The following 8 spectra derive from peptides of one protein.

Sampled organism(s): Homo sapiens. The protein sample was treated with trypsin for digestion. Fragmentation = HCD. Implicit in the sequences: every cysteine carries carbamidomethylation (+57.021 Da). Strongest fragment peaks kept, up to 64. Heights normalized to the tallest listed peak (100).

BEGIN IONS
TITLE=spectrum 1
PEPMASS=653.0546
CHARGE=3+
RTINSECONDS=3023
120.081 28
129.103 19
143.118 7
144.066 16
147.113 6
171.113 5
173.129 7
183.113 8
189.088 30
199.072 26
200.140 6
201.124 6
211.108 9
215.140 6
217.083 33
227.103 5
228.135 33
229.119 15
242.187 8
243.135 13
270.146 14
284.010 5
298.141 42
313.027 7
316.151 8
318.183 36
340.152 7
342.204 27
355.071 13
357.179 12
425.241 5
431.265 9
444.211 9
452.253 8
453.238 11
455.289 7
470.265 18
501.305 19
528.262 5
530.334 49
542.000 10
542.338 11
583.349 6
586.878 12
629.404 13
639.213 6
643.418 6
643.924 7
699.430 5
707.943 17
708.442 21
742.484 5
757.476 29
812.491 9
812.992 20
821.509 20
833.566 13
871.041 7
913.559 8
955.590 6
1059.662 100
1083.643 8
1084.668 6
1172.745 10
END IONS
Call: DTVQVELIPEKKGLFLK
Confidence: secure
Close rivals: none in contention
Marked peaks:
- 120.081: Imm-F
- 129.103: y1-H2O
- 143.118: internal GL-CO
- 147.113: y1
- 171.113: internal GL
- 173.129: internal TV-CO
- 183.113: internal TV-H2O
- 189.088: a2
- 199.072: b2-H2O
- 200.140: internal VQ-CO
- 201.124: internal TV
- 211.108: internal VE-H2O
- 215.140: internal EL-CO
- 217.083: b2
- 227.103: internal PE
- 228.135: internal VQ
- 229.119: internal VE
- 242.187: y2-H2O
- 243.135: internal EL
- 298.141: b3-H2O
- 316.151: b3
- 318.183: internal GLF
- 342.204: internal VEL
- 357.179: internal QVE
- 431.265: internal GLFL
- 444.211: b4
- 455.289: internal VELI
- 470.265: internal QVEL
- 530.334: y9++
- 586.878: y10++
- 643.418: y11++
- 643.924: y11++ isotope
- 699.430: y12-NH3++
- 707.943: y12++
- 708.442: y12++ isotope
- 757.476: y13++
- 812.992: y14-NH3++
- 821.509: y14++
- 833.566: y7
- 871.041: y15++
- 1059.662: y9
- 1172.745: y10

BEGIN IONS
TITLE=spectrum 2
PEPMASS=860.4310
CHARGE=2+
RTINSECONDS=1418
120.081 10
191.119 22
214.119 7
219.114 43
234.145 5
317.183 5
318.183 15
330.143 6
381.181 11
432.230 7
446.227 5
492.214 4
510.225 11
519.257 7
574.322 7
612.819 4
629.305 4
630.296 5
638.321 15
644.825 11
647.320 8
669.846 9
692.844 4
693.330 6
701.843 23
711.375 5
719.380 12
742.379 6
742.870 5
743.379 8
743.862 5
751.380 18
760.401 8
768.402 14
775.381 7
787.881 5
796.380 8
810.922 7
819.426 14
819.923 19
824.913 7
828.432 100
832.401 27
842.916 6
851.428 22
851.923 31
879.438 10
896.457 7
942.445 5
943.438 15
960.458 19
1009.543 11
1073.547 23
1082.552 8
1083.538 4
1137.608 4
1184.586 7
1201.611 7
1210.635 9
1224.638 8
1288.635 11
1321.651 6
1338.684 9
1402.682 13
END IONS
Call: AFVNSQIQGHKEM[+15.9949]SK
Confidence: secure
Close rivals: none in contention
Marked peaks:
- 120.081: Imm-F
- 191.119: a2
- 214.119: internal VN
- 219.114: b2
- 234.145: y2
- 317.183: y3-CH4SO
- 318.183: b3
- 330.143: internal NSQ
- 381.181: y3
- 432.230: b4
- 446.227: y4-CH4SO
- 492.214: y4-H2O
- 510.225: y4
- 519.257: b5
- 574.322: y5-CH4SO
- 612.819: y11-CH4SO++
- 629.305: b6-H2O
- 630.296: b6-NH3
- 638.321: y5
- 644.825: y11++
- 647.320: b6
- 669.846: y12-CH4SO++
- 692.844: y12-H2O++
- 693.330: y12-NH3++
- 701.843: y12++
- 719.380: y13-CH4SO++
- 742.870: y13-NH3++
- 743.379: b7-NH3
- 743.862: b13++
- 751.380: y13++
- 760.401: b7
- 768.402: y7-CH4SO
- 775.381: y6
- 824.913: y14++
- 828.432: parent-CH4SO++
- 832.401: y7
- 851.428: parent-H2O++
- 851.923: parent-NH3++
- 896.457: y8-CH4SO
- 942.445: y8-H2O
- 943.438: y8-NH3
- 960.458: y8
- 1009.543: y9-CH4SO
- 1073.547: y9
- 1082.552: b10
- 1137.608: y10-CH4SO
- 1184.586: y10-NH3
- 1201.611: y10
- 1210.635: b11
- 1224.638: y11-CH4SO
- 1288.635: y11
- 1338.684: y12-CH4SO
- 1402.682: y12

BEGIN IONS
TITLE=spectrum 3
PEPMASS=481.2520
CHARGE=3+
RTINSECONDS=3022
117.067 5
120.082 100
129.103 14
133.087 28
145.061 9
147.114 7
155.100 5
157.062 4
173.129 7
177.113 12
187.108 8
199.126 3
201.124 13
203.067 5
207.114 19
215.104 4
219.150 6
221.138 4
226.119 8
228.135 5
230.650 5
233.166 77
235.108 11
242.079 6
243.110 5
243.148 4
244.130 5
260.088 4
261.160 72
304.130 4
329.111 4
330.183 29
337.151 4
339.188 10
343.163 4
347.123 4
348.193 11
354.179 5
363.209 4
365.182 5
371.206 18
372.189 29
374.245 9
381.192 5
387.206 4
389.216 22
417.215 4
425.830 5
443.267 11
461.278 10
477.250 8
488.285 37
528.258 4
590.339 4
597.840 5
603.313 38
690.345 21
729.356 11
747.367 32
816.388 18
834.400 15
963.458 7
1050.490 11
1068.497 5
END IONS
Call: LFLSFSGSDVQNK
Confidence: secure
Close rivals: none in contention
Marked peaks:
- 117.067: internal SG-CO
- 120.082: Imm-F
- 129.103: y1-H2O
- 145.061: internal SG
- 147.114: y1
- 173.129: internal LS-CO
- 187.108: internal DV-CO
- 201.124: internal LS
- 203.067: internal SD
- 207.114: internal SF-CO
- 215.104: internal DV
- 228.135: internal VQ
- 233.166: a2
- 235.108: internal SF
- 242.079: internal GSD-H2O
- 243.110: internal QN
- 243.148: b2-H2O
- 244.130: y2-NH3
- 260.088: internal GSD
- 261.160: b2
- 330.183: internal FLS-H2O
- 343.163: internal DVQ
- 347.123: internal SGSD
- 348.193: internal FLS
- 365.182: y7-H2O++
- 371.206: y3-H2O
- 372.189: y3-NH3
- 374.245: b3
- 389.216: y3
- 443.267: b4-H2O
- 461.278: b4
- 488.285: y4
- 590.339: b5-H2O
- 603.313: y5
- 690.345: y6
- 729.356: y7-H2O
- 747.367: y7
- 816.388: y8-H2O
- 834.400: y8
- 963.458: y9-H2O
- 1050.490: y10-H2O
- 1068.497: y10

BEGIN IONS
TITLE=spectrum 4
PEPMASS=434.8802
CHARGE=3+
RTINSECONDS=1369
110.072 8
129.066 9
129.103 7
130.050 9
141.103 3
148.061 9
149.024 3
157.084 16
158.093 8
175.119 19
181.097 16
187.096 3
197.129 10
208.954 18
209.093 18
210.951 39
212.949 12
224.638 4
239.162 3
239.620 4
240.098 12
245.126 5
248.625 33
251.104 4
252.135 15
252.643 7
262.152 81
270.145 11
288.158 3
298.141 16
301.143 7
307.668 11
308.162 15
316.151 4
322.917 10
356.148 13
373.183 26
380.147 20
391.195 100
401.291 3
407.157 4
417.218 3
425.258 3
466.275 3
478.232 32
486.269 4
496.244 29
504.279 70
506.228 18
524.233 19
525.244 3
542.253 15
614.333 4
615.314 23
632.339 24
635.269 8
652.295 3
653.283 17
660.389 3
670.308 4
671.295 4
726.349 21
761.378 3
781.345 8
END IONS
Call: EPESVEQLESR
Confidence: secure
Close rivals: none in contention
Marked peaks:
- 158.093: y1-NH3
- 175.119: y1
- 187.096: y3-H2O++
- 209.093: b2-H2O
- 245.126: y2-NH3
- 252.643: y4++
- 262.152: y2
- 298.141: internal ESV-H2O
- 307.668: y5-H2O++
- 308.162: y5-NH3++
- 316.151: internal ESV
- 356.148: b3
- 373.183: y3-H2O
- 391.195: y3
- 486.269: y4-H2O
- 504.279: y4
- 524.233: b5-H2O
- 542.253: b5
- 614.333: y5-H2O
- 615.314: y5-NH3
- 632.339: y5
- 653.283: b6-H2O
- 670.308: internal PESVEQ
- 671.295: b6
- 761.378: y6
- 781.345: b7-H2O

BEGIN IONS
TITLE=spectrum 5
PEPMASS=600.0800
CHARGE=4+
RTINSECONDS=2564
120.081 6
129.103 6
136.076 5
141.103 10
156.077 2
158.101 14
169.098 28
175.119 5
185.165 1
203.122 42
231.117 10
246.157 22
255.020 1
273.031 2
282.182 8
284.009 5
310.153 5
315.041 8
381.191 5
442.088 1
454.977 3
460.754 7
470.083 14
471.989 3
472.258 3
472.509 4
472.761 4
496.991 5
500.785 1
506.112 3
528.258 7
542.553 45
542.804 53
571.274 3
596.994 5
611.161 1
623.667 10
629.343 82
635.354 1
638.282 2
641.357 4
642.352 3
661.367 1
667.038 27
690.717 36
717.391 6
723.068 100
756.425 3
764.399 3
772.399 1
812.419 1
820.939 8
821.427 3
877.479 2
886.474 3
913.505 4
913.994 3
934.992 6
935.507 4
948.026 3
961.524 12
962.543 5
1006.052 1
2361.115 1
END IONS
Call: MVPALPPKRMLGADREFIEAR
Confidence: secure
Close rivals: none in contention
Marked peaks:
- 120.081: Imm-F
- 141.103: internal PA-CO
- 169.098: internal PA
- 175.119: y1
- 203.122: a2
- 231.117: b2
- 246.157: y2
- 282.182: internal PAL
- 460.754: y7++
- 542.553: y19++++
- 542.804: y19++++ isotope
- 596.994: y15+++
- 629.343: y16+++
- 635.354: y5
- 667.038: y17+++
- 690.717: y18+++
- 723.068: y19+++
- 764.399: y6
- 886.474: y15-NH3++
- 934.992: y16-NH3++

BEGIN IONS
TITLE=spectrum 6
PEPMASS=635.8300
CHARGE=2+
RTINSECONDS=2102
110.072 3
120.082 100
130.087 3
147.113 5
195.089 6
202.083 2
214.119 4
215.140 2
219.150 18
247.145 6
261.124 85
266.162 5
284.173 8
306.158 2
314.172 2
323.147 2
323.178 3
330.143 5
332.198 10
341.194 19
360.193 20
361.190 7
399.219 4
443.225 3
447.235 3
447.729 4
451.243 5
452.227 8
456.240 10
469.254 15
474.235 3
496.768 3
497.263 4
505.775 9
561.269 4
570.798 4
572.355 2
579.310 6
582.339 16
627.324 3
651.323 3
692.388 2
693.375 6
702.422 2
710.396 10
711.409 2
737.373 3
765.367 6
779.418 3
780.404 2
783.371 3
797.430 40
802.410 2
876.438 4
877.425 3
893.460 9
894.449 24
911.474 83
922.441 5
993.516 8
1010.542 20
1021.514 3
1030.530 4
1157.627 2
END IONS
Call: [+42.0106]-AFVNSQIQGHK
Confidence: probable
Close rivals: none in contention
Marked peaks:
- 110.072: Imm-H
- 120.082: Imm-F
- 130.087: y1-NH3
- 147.113: y1
- 195.089: internal GH
- 202.083: internal NS
- 214.119: internal VN
- 219.150: internal FV-CO
- 247.145: internal FV
- 261.124: b2
- 266.162: y2-H2O
- 284.173: y2
- 323.147: internal QGH
- 330.143: internal NSQ
- 332.198: a3
- 341.194: y3
- 360.193: b3
- 361.190: internal FVN
- 399.219: y7++
- 443.225: internal NSQI
- 447.235: y8-H2O++
- 447.729: y8-NH3++
- 451.243: y4-H2O
- 452.227: y4-NH3
- 456.240: y8++
- 469.254: y4
- 474.235: b4
- 496.768: y9-H2O++
- 497.263: y9-NH3++
- 505.775: y9++
- 561.269: b5
- 570.798: y10-NH3++
- 579.310: y10++
- 582.339: y5
- 627.324: parent-NH3++
- 693.375: y6-NH3
- 710.396: y6
- 779.418: y7-H2O
- 780.404: y7-NH3
- 797.430: y7
- 802.410: b7
- 893.460: y8-H2O
- 894.449: y8-NH3
- 911.474: y8
- 993.516: y9-NH3
- 1010.542: y9

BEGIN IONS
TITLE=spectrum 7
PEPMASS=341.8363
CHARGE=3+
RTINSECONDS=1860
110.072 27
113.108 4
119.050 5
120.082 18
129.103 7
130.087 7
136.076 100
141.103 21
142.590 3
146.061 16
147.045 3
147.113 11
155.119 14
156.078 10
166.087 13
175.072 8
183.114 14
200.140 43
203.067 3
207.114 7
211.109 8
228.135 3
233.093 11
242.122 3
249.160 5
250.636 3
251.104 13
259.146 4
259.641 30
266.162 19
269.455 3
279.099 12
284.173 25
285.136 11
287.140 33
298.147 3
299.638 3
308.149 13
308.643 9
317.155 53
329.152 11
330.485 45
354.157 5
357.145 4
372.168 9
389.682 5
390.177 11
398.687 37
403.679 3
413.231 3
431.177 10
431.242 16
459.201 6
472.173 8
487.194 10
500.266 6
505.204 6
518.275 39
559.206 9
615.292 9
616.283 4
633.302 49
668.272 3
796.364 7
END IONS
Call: NIYN[+0.9840]SFHK
Confidence: secure
Close rivals: none in contention
Marked peaks:
- 110.072: Imm-H
- 120.082: Imm-F
- 129.103: y1-H2O
- 130.087: y1-NH3
- 136.076: Imm-Y
- 142.590: y2++
- 147.113: y1
- 175.072: internal N[+0.9840]S-CO
- 200.140: a2
- 203.067: internal N[+0.9840]S
- 211.109: b2-NH3
- 228.135: b2
- 250.636: y4-H2O++
- 251.104: internal YN[+0.9840]-CO
- 259.641: y4++
- 266.162: y2-H2O
- 279.099: internal YN[+0.9840]
- 284.173: y2
- 285.136: internal FH
- 308.149: y5-H2O++
- 308.643: y5-NH3++
- 317.155: y5++
- 354.157: internal SFH-H2O
- 372.168: internal SFH
- 389.682: y6-H2O++
- 390.177: y6-NH3++
- 398.687: y6++
- 413.231: y3-H2O
- 431.242: y3
- 487.194: internal N[+0.9840]SFH
- 500.266: y4-H2O
- 518.275: y4
- 615.292: y5-H2O
- 633.302: y5
- 796.364: y6

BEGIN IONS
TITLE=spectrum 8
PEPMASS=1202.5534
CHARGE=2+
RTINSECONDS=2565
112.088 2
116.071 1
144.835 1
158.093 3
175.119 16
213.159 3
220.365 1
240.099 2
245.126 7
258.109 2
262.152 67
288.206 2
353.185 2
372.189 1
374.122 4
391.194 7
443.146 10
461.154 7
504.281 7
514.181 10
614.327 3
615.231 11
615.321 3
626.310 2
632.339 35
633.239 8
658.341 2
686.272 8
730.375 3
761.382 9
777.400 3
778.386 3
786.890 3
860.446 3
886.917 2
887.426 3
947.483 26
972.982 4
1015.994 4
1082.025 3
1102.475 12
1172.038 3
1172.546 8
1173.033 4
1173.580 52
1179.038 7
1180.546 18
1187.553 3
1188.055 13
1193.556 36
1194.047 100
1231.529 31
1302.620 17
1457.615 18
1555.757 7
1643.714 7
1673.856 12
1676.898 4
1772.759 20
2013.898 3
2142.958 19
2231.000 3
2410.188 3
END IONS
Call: [-17.0265]-QMMSATAQNREPESVEQLESR
Confidence: secure
Close rivals: none in contention
Marked peaks:
- 112.088: Imm-R-NH3
- 158.093: y1-NH3
- 175.119: y1
- 240.099: internal EQ-H2O
- 245.126: y2-NH3
- 258.109: internal EQ
- 262.152: y2
- 372.189: internal ATAQ
- 374.122: b3
- 391.194: y3
- 443.146: b4-H2O
- 461.154: b4
- 504.281: y4
- 514.181: b5-H2O
- 614.327: y5-H2O
- 615.231: b6-H2O
- 632.339: y5
- 633.239: b6
- 686.272: b7-H2O
- 761.382: y6
- 786.890: y13++
- 860.446: y7
- 947.483: y8
- 1015.994: y18++
- 1102.475: b10
- 1173.580: y10
- 1193.556: parent-H2O++
- 1194.047: parent-NH3++
- 1231.529: b11
- 1302.620: y11
- 1457.615: b13
- 1555.757: y13-NH3
- 1643.714: b15
- 1772.759: b16
- 2013.898: b18
- 2142.958: b19

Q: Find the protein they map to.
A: Sorting nexin-8 (SNX8, Q9Y5X2).

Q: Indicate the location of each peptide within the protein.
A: DTVQVELIPEKKGLFLK (75-91), MVPALPPKRMLGADREFIEAR (128-148), LFLSFSGSDVQNK (173-185), NIYNSFHK (227-234), QMMSATAQNREPESVEQLESR (355-375), EPESVEQLESR (365-375), AFVNSQIQGHK (417-427), AFVNSQIQGHKEMSK (417-431).

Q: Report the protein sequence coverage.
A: 20% coverage, from 95 of 465 residues.